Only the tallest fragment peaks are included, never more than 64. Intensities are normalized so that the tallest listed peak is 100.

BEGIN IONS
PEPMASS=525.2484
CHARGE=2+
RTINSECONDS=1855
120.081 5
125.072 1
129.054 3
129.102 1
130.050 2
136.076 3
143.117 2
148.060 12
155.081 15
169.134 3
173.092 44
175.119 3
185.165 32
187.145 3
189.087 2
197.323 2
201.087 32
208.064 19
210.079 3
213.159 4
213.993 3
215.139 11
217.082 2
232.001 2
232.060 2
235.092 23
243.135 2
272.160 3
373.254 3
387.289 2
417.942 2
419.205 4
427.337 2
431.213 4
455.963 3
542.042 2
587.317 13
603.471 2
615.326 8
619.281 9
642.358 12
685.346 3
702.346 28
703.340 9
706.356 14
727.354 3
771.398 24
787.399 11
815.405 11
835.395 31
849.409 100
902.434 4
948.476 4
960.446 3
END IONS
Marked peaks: y1 (148.06) | y2 (235.09) | y4 (431.21) | y5 (587.32) | y6 (702.35) | y7 (849.41) | b2 (201.09) | b5 (619.28) | b7 (815.41) | b8 (902.43) | y1-H2O (130.05) | y2-H2O (217.08) | y8-H2O (960.45) | a2 (173.09) | int FDR (419.21) | Imm-F (120.08)
Top hit: AEFDRPVSE - 0.99
Chemical formula: C45H68N12O17 | Calculated mass: 1048.4825 Da | Source protein: ETS translocation variant 4 (ETV4, P43268) | Residues: 442-450 | Protein's organism: Homo sapiens | Residues the ladder does not order: A1-E2, P6-V7

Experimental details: The analysed material came from Homo sapiens. The technique used to fragment the peptides was HCD.